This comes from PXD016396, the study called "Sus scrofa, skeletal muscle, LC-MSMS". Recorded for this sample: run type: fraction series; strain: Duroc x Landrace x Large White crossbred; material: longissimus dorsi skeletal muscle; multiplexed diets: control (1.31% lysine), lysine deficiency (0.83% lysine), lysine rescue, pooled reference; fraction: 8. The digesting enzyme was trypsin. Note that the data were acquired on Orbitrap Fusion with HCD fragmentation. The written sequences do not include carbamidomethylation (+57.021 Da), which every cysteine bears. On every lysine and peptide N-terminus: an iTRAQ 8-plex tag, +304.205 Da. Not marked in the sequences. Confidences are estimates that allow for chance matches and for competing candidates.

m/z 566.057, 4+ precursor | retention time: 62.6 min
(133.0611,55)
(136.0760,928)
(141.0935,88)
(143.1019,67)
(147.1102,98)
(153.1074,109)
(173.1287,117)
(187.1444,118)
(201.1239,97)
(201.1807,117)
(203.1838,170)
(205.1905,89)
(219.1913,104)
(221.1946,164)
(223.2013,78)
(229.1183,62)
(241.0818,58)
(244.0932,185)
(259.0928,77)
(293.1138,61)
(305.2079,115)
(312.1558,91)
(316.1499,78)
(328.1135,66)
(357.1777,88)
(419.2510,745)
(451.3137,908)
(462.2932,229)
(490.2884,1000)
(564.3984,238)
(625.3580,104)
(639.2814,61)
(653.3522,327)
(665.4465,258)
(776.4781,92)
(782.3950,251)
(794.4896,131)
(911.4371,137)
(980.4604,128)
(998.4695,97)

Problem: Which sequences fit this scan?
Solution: NAYEESLDQLETLK
Posterior probability: 99%

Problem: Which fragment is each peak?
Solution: 136.0760 immonium Y, 173.1287 SL-CO internal, 201.1239 SL internal, 229.1183 LD internal, 241.0818 EE-H2O internal, 244.0932 DQ internal, 259.0928 EE internal, 293.1138 YE internal, 316.1499 SLD internal, 357.1777 LDQ internal, 419.2510 b1, 451.3137 y1, 462.2932 a2, 490.2884 b2, 564.3984 y2, 625.3580 a3, 653.3522 b3, 665.4465 y3, 776.4781 y4-H2O, 782.3950 b4, 794.4896 y4, 911.4371 b5, 980.4604 b6-H2O, 998.4695 b6

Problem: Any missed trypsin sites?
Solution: The peptide contains none.

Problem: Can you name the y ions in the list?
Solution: y1, y2, y3 and y4.

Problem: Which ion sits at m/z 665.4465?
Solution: The peak at m/z 665.4465 is assigned to y3, which represents the last 3 residues (TLK), charge 1+.

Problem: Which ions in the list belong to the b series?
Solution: b1, b2, b3, b4, b5 and b6.